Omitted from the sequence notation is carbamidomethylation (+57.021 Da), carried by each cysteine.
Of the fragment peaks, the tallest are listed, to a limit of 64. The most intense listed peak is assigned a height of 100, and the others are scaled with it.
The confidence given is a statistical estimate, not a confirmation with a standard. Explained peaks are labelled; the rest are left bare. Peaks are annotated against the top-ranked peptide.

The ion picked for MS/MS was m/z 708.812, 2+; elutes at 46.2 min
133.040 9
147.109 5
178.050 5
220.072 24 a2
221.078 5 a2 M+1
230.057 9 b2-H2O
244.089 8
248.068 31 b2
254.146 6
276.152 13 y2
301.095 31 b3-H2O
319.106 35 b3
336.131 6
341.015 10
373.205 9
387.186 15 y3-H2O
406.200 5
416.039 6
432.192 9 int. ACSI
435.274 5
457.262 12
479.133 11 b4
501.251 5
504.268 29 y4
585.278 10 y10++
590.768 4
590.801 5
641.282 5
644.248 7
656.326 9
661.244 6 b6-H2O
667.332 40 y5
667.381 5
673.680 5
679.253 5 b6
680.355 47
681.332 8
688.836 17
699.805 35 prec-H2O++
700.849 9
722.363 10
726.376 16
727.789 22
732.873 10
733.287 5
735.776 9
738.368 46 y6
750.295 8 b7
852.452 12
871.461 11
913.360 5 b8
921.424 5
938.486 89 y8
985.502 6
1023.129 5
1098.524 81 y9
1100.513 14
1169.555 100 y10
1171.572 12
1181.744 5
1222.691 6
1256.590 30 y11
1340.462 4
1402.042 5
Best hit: CSACSIAYVEEK (99%)
PTMs: only the fixed ones
Formula: C58H93N15O22S2
Monoisotopic mass: 1415.6061 Da
Backbone bonds with an ion: 8 of 11
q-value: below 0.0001
Order taken from the database: S5-I6, V9-E10, E11-K12

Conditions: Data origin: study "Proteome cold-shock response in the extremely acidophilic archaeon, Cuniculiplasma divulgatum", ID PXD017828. The sample analysed here came from Cuniculiplasma divulgatum. Experimental condition: strain: S5 (JCM 30642T); material: cells; medium: modified DSMZ medium 88. The protein sample was treated with trypsin for digestion.